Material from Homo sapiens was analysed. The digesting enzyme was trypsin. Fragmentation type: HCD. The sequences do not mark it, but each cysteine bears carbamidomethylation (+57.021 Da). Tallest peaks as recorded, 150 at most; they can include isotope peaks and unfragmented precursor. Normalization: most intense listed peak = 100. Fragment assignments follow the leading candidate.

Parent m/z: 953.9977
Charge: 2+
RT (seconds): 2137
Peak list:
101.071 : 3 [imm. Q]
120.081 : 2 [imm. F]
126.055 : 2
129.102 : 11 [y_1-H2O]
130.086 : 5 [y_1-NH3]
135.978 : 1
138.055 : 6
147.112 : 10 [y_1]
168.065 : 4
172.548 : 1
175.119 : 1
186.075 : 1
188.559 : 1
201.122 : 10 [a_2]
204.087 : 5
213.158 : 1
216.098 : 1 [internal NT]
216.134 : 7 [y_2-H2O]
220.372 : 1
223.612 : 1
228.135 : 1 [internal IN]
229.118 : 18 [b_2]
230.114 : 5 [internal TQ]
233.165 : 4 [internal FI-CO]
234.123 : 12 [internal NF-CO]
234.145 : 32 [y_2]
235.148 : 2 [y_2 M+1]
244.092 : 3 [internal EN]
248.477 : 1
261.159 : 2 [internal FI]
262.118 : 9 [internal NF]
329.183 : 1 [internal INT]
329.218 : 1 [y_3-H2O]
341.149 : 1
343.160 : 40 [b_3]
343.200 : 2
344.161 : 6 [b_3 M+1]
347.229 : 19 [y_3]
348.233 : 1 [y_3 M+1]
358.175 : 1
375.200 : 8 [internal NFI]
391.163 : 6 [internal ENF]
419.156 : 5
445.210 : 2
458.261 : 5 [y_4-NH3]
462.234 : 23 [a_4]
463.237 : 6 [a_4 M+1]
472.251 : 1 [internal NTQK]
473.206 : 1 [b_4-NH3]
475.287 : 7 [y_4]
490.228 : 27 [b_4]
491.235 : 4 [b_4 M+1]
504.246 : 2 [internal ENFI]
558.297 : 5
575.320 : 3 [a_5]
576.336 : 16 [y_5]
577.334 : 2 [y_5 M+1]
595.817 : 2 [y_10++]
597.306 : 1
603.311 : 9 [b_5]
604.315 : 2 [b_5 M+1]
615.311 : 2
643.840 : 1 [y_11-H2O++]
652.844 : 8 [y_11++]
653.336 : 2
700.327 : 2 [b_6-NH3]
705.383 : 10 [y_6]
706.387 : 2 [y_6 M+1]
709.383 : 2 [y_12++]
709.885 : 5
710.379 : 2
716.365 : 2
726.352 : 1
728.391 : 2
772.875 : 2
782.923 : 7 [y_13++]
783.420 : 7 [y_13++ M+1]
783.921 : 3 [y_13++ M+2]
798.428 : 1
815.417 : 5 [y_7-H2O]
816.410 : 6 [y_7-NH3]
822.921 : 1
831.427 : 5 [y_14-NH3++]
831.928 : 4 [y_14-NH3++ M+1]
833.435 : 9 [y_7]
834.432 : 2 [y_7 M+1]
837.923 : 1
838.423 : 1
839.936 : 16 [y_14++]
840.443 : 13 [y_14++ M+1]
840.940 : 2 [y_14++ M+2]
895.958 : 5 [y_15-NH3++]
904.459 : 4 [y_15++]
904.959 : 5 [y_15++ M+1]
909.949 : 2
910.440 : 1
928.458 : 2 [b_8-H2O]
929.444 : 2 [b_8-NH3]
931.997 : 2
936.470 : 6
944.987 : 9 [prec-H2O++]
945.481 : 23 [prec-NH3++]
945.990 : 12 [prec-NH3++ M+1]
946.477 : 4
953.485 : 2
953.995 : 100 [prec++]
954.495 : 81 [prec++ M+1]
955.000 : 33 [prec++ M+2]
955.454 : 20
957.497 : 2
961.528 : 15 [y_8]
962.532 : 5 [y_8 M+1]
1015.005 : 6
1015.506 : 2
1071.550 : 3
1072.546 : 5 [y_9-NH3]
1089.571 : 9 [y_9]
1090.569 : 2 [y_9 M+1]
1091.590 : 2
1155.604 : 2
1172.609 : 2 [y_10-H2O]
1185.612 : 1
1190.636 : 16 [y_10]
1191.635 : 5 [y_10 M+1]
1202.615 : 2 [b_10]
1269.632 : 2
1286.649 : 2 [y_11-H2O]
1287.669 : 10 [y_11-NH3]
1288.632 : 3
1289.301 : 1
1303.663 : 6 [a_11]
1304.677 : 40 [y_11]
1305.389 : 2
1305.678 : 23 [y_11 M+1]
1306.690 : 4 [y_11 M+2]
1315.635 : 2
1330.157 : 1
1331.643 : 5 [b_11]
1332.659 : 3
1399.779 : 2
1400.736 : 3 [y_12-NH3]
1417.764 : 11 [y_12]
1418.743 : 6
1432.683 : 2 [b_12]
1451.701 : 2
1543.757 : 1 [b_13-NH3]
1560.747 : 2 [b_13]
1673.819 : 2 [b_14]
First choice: VENFINTQKQETQLSK
Posterior probability: 99%
Modifications: none
Calculated mass: 1905.9796 Da
Error: +0.7 ppm
Explained intensity: 86%
Backbone bonds with an ion: 15 of 15
Observed mass: 1905.981 Da
Residues whose order the peaks leave open: none